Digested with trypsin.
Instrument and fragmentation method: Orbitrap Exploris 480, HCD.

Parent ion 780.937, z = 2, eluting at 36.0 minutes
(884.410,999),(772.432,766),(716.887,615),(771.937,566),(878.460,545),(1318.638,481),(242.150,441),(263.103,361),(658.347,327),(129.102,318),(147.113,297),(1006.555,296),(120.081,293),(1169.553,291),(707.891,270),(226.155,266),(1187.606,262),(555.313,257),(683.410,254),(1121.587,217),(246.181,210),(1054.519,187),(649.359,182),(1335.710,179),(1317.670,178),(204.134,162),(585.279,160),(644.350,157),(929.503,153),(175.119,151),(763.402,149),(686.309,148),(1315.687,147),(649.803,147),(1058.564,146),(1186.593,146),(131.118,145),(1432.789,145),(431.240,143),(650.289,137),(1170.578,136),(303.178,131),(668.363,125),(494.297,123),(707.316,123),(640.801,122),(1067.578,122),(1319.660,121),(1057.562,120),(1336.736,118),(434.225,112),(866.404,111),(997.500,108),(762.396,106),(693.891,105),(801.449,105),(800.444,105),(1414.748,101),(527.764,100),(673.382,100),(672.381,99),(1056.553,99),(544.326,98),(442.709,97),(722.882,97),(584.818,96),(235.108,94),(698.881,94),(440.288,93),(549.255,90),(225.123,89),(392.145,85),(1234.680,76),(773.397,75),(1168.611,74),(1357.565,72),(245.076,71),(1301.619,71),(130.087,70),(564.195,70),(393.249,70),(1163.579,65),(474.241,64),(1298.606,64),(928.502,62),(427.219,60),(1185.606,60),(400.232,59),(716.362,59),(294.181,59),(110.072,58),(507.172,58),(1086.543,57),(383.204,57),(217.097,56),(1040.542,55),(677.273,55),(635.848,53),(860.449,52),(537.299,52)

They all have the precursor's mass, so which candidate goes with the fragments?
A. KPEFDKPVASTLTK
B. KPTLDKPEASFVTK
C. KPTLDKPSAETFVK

Choose C, KPTLDKPSAETFVK.

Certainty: confident, 99%
Ions assigned:
| m/z | ion |
|---|---|
| 120.081 | imm F |
| 129.102 | y1-H2O+ |
| 130.087 | y1-NH3+ |
| 147.113 | y1+ |
| 226.155 | b2+ |
| 246.181 | y2+ |
| 393.249 | y3+ |
| 427.219 | internal-PTLD |
| 440.288 | b4+ |
| 494.297 | y4+ |
| 537.299 | b5-H2O+ |
| 555.313 | b5+ |
| 584.818 | b11++ |
| 658.347 | b12++ |
| 668.363 | y12++ |
| 683.410 | b6+ |
| 698.881 | b13-H2O++ |
| 707.891 | b13++ |
| 716.887 | y13++ |
| 763.402 | y7-H2O+ |
| 771.937 | precursor-H2O++ |
| 772.432 | precursor-H2O++ isotope |
| 860.449 | y8-H2O+ |
| 878.460 | y8+ |
| 1006.555 | y9+ |
| 1067.578 | b10+ |
| 1121.587 | y10+ |
| 1168.611 | b11+ |
| 1234.680 | y11+ |
| 1315.687 | b12+ |
| 1335.710 | y12+ |
| 1414.748 | b13+ |